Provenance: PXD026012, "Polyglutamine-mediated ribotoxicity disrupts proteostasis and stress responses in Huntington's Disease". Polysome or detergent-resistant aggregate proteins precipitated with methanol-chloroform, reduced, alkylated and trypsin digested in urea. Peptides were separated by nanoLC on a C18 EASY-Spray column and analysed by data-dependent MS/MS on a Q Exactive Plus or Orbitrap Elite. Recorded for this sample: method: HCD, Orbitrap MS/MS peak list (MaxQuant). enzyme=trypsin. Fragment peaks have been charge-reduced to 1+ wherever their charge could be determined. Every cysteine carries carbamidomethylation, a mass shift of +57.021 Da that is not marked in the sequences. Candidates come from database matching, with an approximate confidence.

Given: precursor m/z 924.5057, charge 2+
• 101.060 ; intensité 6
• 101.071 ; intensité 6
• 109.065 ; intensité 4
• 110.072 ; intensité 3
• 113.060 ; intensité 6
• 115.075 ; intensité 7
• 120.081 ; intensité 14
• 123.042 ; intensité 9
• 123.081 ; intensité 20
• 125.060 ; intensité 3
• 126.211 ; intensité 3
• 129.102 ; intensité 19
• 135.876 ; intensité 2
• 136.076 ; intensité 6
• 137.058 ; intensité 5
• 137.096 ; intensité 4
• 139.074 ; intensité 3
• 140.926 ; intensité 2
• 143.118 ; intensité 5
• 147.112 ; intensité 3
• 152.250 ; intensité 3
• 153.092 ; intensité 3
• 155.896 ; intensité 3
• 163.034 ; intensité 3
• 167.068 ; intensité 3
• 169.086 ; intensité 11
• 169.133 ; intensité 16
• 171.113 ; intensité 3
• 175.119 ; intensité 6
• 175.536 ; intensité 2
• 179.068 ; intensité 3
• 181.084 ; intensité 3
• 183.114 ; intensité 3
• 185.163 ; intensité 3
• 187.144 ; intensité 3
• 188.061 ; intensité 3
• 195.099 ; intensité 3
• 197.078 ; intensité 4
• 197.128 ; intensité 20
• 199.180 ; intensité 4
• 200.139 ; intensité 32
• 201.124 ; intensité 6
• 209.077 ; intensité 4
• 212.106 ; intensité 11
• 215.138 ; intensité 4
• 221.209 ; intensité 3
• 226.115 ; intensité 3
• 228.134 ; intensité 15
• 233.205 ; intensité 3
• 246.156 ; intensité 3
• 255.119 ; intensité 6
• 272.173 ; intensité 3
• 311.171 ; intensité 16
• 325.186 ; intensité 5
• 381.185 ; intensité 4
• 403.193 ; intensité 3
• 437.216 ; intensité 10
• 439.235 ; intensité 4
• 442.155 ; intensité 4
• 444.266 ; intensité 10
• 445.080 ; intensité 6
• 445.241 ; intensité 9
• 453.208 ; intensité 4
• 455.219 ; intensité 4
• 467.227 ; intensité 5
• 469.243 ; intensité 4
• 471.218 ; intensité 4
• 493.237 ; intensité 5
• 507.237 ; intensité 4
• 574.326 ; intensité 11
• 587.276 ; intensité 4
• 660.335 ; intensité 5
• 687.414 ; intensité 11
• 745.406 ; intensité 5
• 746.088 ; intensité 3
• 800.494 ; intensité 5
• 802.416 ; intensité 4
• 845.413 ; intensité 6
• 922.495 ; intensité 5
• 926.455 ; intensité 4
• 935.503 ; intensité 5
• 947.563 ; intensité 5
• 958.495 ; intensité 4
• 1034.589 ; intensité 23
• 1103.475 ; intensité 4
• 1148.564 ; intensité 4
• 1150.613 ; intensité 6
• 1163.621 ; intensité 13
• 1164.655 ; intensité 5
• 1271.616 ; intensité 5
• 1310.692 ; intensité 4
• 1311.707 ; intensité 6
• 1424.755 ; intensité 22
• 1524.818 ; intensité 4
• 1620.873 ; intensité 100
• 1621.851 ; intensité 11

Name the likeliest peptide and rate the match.
NLPVNFESFLLTQVAR, probability 99%

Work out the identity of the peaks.
101.071 -> immonium Q, 120.081 -> immonium F, 175.119 -> y1, 200.139 -> a2, 228.134 -> b2, 246.156 -> y2, 311.171 -> internal PVN, 325.186 -> b3, 574.326 -> y5, 587.276 -> internal PVNFE, 687.414 -> y6, 800.494 -> y7, 802.416 -> y14-NH3++, 947.563 -> y8, 1034.589 -> y9, 1163.621 -> y10, 1310.692 -> y11, 1311.707 -> y11 isotope, 1424.755 -> y12, 1620.873 -> y14